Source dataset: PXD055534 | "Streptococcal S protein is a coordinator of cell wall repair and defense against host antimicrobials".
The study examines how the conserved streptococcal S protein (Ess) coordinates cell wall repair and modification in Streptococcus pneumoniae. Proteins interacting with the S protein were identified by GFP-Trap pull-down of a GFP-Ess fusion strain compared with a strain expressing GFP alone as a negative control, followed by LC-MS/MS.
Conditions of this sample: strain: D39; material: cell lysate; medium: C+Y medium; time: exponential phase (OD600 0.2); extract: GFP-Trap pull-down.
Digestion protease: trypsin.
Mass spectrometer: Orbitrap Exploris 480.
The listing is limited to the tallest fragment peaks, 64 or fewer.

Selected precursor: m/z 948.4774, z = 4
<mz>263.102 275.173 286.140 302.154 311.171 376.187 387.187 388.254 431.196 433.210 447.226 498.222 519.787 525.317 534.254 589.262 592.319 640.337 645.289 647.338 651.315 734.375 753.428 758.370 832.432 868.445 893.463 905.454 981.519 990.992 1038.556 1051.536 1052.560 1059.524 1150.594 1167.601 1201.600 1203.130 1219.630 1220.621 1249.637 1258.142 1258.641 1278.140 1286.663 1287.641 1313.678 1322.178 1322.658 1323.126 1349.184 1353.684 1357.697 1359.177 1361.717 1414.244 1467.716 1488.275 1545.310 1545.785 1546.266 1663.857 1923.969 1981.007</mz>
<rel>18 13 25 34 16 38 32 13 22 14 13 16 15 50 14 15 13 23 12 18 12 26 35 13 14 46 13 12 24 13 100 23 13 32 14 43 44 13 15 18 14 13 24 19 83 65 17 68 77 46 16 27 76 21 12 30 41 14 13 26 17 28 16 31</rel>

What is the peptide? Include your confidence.
AMVETGIDFLAAGIGNIHGPYPVNWEGLDLDHLQK
Confidence: 0.99

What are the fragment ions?
int(DF) at 263.102, y2 at 275.173, int(GID) at 286.140, b3 at 302.154, int(PVN) at 311.171, int(IDF) at 376.187, int(VETG) at 387.187, y3 at 388.254, b4 at 431.196, int(GIDF) at 433.210, int(DFLA) at 447.226, y9++ at 519.787, y4 at 525.317, b6 at 589.262, y5 at 640.337, y12++ at 734.375, y6 at 753.428, y14++ at 832.432, y7 at 868.445, y25+++ at 905.454, y8 at 981.519, y17++ at 990.992, y9 at 1038.556, y18++ at 1059.524, y10-NH3 at 1150.594, y10 at 1167.601, y21++ at 1201.600, b24++ at 1219.630, y22-NH3++ at 1249.637, y22++ at 1258.142, y22++ iso1 at 1258.641, y23-NH3++ at 1278.140, y23++ at 1286.663, y24-NH3++ at 1313.678, y24++ at 1322.178, y25-NH3++ at 1349.184, y11 at 1353.684, y25++ at 1357.697, y26++ at 1414.244, y12 at 1467.716, y14 at 1663.857, y16 at 1923.969, y17 at 1981.007

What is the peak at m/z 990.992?
The ion y17++ accounts for m/z 990.992: the last 17 residues (GPYPVNWEGLDLDHLQK), charge 2+.